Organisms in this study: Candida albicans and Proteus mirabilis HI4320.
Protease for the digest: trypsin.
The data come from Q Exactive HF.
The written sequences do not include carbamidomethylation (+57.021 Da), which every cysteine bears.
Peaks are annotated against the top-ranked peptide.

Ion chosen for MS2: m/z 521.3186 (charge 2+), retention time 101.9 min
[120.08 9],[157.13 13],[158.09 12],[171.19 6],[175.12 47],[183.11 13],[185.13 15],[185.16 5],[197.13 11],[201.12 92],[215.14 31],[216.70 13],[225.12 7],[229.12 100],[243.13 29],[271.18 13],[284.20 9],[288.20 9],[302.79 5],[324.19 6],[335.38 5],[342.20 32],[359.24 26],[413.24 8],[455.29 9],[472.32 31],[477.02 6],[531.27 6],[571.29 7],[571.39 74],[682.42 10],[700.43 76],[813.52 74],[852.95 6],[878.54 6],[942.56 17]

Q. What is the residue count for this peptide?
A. A total of 9 residues.

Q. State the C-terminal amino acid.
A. Arginine, symbol R.

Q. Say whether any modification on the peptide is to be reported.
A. No modification to report.

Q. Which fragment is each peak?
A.
175.12 y1+
288.20 y2+
359.24 y3+
472.32 y4+
571.39 y5+
700.43 y6+
813.52 y7+
942.56 y8+
229.12 b2+
342.20 b3+
158.09 y1-NH3+
271.18 y2-NH3+
455.29 y4-NH3+
682.42 y6-H2O+
324.19 b3-H2O+
201.12 a2+
157.13 internal-IA-CO
185.13 internal-IA
215.14 internal-EI-CO
225.12 internal-EI-H2O
243.13 internal-EI
284.20 internal-VIA
413.24 internal-EVIA

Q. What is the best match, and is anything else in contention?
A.
1. VEIEVIAIR [0.99]

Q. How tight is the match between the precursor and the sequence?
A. Computed m/z 521.3188, giving -0.3 ppm error.

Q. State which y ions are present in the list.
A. y1, y2, y3, y4, y5, y6, y7 and y8.

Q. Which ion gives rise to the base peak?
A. m/z 229.12: b2+, the first 2 residues (VE), charge 1+.